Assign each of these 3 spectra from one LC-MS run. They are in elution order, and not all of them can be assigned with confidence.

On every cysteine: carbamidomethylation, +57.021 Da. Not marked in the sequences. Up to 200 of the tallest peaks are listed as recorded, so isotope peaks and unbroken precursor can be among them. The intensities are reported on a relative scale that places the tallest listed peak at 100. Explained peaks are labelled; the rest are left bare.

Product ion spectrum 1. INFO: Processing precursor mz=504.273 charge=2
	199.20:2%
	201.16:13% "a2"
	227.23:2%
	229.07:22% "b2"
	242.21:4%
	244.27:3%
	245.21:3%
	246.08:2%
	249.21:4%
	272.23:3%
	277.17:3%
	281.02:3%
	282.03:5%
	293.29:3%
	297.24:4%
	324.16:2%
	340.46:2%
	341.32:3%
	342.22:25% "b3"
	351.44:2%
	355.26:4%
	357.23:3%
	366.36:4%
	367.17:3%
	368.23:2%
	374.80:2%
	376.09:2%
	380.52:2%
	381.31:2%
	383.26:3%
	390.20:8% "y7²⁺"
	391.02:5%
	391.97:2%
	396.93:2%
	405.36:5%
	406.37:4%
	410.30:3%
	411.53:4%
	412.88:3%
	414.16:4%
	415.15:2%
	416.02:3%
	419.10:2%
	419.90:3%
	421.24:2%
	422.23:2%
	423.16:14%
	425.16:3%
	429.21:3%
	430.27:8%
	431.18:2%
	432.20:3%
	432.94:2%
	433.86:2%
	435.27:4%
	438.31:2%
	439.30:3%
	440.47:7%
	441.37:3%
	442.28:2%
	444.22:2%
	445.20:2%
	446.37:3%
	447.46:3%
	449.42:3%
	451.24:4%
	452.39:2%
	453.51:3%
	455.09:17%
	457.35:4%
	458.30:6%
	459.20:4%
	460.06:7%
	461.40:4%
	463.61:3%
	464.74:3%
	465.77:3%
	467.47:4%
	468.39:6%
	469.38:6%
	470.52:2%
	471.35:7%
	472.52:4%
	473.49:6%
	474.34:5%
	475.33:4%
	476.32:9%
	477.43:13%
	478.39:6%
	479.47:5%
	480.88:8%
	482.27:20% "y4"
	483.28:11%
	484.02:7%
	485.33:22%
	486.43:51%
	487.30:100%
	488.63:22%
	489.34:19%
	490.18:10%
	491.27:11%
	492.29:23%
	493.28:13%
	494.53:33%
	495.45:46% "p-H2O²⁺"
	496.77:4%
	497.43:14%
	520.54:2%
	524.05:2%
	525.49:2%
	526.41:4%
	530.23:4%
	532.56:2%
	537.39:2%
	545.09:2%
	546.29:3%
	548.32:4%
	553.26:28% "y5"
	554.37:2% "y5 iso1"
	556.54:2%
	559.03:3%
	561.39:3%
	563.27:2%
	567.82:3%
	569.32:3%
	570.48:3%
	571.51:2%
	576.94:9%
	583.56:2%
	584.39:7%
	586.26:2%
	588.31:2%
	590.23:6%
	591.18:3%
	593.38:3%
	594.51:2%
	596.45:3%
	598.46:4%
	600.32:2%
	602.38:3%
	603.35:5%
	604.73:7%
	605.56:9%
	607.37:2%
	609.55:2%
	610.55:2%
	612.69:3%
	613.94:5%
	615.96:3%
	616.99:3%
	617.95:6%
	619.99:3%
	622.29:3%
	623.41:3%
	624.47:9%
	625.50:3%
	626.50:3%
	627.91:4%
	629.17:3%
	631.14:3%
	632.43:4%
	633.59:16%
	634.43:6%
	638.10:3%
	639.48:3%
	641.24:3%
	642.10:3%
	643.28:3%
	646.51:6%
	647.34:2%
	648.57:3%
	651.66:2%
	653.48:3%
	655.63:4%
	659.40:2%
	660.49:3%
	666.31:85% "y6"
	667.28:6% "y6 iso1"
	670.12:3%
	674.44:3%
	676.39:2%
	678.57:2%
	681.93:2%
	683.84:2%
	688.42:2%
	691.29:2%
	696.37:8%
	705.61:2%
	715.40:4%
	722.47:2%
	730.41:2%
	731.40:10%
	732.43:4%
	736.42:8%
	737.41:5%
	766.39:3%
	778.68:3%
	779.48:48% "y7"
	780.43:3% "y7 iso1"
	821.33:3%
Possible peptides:
#1 DLILADYGK (50%)
Precursor neutral mass: 1006.531 Da

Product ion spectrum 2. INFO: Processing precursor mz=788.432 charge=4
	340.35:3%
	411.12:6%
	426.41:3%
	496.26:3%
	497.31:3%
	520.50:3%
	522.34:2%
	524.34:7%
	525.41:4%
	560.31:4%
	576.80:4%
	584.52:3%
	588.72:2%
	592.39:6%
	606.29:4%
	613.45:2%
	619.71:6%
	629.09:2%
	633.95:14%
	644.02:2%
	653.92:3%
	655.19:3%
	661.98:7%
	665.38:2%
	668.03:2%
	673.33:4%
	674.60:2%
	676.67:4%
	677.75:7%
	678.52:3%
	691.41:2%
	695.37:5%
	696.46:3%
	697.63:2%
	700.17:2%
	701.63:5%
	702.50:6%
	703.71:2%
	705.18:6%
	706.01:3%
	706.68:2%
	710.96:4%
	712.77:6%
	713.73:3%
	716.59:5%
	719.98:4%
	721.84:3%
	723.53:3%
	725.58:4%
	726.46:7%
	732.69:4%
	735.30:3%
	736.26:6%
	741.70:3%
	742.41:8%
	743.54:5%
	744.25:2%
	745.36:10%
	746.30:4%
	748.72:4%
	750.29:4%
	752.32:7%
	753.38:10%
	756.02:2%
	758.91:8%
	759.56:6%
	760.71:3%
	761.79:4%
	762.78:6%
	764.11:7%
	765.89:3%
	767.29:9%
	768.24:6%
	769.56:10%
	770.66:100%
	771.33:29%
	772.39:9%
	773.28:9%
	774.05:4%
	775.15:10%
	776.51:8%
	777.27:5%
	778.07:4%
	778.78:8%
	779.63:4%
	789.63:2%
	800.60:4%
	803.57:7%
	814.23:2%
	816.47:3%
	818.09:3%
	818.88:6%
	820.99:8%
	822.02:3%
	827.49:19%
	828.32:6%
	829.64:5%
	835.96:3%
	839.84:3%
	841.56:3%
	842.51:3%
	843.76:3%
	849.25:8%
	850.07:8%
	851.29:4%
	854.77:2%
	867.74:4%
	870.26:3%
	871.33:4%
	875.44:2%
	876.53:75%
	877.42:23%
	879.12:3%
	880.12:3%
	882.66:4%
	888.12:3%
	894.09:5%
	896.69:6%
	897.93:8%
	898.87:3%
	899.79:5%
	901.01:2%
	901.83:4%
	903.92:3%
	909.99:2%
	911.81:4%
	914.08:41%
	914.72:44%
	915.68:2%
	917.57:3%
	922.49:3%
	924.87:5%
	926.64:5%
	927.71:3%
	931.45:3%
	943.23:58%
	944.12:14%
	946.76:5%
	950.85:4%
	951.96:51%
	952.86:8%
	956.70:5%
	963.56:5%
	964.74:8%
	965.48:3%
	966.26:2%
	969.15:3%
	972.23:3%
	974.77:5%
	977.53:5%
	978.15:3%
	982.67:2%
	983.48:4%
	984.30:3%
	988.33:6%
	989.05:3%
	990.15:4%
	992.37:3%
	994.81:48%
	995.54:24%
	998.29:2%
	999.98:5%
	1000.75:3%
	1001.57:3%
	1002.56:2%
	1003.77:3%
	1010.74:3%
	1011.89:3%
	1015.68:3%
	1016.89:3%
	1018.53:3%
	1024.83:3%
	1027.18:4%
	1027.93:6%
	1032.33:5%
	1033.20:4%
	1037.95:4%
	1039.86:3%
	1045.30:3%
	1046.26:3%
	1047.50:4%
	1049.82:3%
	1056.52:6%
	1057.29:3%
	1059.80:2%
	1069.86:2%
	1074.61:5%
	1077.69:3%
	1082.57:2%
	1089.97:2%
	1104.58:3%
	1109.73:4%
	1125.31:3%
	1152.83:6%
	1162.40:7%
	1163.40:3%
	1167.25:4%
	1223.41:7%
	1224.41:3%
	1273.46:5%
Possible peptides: unknown
Precursor neutral mass: 3149.699 Da

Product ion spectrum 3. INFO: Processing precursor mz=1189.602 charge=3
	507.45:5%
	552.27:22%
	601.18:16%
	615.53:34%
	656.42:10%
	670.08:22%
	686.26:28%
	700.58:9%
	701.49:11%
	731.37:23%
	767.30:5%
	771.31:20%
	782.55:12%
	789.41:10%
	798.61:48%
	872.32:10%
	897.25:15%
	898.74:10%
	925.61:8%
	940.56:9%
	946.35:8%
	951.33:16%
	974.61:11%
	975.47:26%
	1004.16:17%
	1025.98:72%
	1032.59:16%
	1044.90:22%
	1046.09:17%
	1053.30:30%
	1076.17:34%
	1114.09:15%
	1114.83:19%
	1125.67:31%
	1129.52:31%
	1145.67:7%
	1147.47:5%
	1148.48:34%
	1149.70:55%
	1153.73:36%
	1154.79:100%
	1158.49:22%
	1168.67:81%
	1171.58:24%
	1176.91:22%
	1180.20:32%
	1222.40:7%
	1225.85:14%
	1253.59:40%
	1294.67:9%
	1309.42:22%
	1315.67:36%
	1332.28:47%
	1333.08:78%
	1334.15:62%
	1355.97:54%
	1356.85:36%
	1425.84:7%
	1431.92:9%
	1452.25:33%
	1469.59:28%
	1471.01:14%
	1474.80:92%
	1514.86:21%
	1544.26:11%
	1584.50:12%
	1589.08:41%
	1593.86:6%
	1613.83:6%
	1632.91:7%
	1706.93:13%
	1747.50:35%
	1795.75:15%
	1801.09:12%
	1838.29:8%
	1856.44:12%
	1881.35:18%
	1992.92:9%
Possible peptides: unidentified
Precursor neutral mass: 3565.784 Da

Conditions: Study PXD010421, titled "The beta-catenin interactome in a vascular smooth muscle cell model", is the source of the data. The sample was obtained from Rattus norvegicus. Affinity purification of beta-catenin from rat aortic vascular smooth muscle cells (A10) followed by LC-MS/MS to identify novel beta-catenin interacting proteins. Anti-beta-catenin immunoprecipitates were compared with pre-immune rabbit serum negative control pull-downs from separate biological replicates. Experimental condition: strain: A10 (ATCC CRL-1476); material: aortic vascular smooth muscle cells; medium: high glucose DMEM with 10% fetal bovine serum; treatment: anti-beta-catenin antibody pull-down; extract: immunoprecipitate eluate. The peptides come from proteins digested with trypsin. The spectra come from LTQ Orbitrap Elite, and fragmentation was by CID. Fragment m/z values are accurate only to about 0.5.